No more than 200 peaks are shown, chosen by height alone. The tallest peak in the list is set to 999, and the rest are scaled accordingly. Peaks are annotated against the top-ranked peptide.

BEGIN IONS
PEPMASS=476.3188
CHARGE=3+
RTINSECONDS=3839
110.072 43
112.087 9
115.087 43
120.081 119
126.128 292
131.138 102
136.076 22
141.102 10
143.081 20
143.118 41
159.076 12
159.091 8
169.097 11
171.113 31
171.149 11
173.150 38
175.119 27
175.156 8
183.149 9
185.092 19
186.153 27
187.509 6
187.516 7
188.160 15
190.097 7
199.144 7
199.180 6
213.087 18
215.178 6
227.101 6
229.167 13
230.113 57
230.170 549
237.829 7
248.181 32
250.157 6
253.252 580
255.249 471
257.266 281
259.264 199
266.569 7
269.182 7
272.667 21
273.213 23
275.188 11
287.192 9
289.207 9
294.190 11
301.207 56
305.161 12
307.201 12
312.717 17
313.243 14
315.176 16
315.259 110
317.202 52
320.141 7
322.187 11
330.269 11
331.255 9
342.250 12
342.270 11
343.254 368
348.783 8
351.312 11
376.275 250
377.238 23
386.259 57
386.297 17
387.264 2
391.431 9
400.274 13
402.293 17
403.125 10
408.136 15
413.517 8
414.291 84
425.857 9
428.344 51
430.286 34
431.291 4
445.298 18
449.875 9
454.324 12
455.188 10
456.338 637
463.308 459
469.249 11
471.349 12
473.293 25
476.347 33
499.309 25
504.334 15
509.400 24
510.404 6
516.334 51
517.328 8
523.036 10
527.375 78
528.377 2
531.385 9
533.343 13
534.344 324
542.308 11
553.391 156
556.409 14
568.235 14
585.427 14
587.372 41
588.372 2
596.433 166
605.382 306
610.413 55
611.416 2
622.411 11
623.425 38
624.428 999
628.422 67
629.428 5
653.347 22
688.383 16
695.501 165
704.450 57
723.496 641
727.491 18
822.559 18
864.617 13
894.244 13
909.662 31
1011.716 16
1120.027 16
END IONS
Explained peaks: y1+ 376.275; y2+ 463.308; y3+ 534.344; y4+ 605.382; y5+ 704.450; b1+ 343.254; b2+ 456.338; b3+ 553.391; b4+ 624.428; b5+ 723.496; b6+ 822.559; y2-H2O+ 445.298; y3-H2O+ 516.334; y4-H2O+ 587.372; y4-H2O++ 294.190; a1+ 315.259; a2+ 428.344; a4+ 596.433; a5+ 695.501; AA-CO internal 115.087; PA-CO internal 141.102; AA internal 143.081; AV-CO internal 143.118; AS internal 159.076; PA internal 169.097; AV internal 171.113; VV-CO internal 171.149; VV internal 199.144; AAS internal 230.113; whole tag 230.170; tag reporter 126.128; tag reporter 131.138; y4-H2O+ M+1 588.372
Sequence: [+229.1629]-LLPAVVAASK[+229.1629]
Estimated probability: 99%
Formula: C61[13C]8H121N13[15N]2O16 | Calculated mass: 1425.9325 Da | Taxon: Pisum sativum | Observed mass: 1425.935 Da | Residues the ladder does not order: none

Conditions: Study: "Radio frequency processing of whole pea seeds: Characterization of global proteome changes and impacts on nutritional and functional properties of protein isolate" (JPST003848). Derived from Lathyrus oleraceus subsp. oleraceus. Recorded for this sample: material: seed protein isolate. Proteins were digested with trypsin. The instrument used was Q Exactive.